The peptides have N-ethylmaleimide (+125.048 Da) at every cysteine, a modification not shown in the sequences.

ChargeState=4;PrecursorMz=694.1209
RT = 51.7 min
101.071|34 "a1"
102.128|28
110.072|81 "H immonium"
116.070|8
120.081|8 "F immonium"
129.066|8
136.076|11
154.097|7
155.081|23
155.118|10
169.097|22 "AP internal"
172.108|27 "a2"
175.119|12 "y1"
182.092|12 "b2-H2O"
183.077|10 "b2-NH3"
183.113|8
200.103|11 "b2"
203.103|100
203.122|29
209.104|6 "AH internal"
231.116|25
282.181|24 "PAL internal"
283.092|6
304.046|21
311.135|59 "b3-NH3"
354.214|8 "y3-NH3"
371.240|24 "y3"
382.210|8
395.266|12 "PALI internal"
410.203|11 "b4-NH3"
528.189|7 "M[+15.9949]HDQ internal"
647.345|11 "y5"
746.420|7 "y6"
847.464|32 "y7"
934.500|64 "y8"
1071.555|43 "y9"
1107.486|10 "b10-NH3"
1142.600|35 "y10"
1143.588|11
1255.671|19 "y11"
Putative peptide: QAQVVM[+15.9949]HDQAPALIIAHSTVFEPVR
Chance of being right: 90%
Modifications: oxidation on M6 | Chemical formula: C123H197N35O36S | Precursor error: +5.9 ppm | Protein: Dipeptide-binding protein (dppA, P23847) | Location: 489-513 | Species: Escherichia coli | Order not shown by the fragments: Q1-A2, Q3-I14, F21-E22, P23-V24

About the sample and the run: The biological source of the sample is Escherichia coli. E. coli BL21 grown in unlabeled or 15N M9, cells mixed 1:1; periplasmic proteins released by osmotic shock with NEM, TCA precipitated, trypsin digested, fractionated; nano LC-MS/MS on Q Exactive HF. Recorded for this sample: material: periplasmic proteins; medium: M9 medium; mixed: unlabeled and 15N-labeled cells; fraction: 7. The sample was digested using trypsin. Precursors were fragmented using HCD.